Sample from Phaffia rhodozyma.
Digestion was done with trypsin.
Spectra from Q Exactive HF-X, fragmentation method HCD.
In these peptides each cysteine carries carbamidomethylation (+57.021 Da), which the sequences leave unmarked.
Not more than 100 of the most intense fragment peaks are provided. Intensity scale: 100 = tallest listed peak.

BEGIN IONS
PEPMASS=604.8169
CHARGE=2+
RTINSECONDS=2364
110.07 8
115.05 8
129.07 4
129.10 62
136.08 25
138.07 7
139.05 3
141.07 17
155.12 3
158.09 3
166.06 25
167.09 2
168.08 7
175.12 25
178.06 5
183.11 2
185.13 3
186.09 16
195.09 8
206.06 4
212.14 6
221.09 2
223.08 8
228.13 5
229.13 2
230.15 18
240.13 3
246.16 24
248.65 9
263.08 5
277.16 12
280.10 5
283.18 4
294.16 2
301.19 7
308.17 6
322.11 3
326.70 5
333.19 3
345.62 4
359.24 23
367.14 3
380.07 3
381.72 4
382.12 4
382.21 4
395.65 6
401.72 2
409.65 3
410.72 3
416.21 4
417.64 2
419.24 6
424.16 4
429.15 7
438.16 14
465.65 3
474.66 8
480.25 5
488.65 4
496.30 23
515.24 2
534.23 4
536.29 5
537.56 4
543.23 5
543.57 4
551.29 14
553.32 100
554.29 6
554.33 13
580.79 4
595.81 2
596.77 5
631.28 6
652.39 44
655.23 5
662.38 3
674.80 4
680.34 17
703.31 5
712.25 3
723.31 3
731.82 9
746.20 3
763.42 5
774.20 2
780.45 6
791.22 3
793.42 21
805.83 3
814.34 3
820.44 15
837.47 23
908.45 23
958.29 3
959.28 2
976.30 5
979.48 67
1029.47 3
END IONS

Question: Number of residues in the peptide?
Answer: The peptide is 11 residues long.

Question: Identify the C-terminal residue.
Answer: Arginine, symbol R.

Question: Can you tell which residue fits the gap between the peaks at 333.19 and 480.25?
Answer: Gap of 147.06 observed, consistent with residue mass 147.07 for phenylalanine (F).

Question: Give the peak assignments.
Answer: 175.12 y1, 246.16 y2, 333.19 y3, 480.25 y4, 551.29 y5, 680.34 y6, 793.42 y7, 908.45 y8, 979.48 y9, 554.29 y10(2+), 230.15 b2, 301.19 b3, 416.21 b4, 158.09 y1-17, 229.13 y2-17, 212.14 b2-18, 283.18 b3-18, 595.81 precursor-18(2+)

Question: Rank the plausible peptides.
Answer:
* TKADLEAFSAR (0.99)